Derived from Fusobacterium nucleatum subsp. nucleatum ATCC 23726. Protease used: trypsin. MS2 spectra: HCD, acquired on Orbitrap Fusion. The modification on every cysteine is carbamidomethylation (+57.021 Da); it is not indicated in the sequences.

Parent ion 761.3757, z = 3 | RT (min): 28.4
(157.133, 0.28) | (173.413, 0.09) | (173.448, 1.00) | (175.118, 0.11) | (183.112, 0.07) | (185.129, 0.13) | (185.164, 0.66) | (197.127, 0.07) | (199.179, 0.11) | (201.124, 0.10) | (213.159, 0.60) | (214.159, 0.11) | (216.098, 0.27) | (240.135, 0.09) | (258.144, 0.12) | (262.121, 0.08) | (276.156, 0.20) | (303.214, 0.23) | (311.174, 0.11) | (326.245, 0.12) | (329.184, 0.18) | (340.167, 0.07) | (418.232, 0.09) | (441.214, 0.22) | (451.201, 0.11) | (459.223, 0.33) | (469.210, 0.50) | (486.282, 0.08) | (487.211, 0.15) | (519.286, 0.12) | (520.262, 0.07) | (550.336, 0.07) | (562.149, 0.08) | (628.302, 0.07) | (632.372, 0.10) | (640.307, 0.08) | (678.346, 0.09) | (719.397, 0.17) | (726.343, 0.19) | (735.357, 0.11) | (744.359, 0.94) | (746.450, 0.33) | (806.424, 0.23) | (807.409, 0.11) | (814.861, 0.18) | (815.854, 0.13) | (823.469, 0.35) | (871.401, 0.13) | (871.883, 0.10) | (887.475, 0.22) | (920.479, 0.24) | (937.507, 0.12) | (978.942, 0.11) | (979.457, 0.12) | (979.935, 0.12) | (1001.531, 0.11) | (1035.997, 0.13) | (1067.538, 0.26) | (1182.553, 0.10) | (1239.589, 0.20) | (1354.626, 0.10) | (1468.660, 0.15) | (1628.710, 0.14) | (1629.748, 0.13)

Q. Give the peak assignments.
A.
303.214	y2
519.286	y4
632.372	y5
719.397	y6
806.424	y7
920.479	y8
1067.538	y9
1182.553	y10
1239.589	y11
1354.626	y12
1468.660	y13
1628.710	y14
814.861	y14(2+)
871.401	y15(2+)
978.942	y17(2+)
213.159	b2
326.245	b3
185.164	a2
329.184	int(LSQ)

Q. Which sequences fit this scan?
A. VLLSQICNDGDFNSSLTDRK (high)

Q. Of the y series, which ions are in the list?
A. y2, y4, y5, y6, y7, y8, y9, y10, y11, y12, y13, y14, y15 and y17.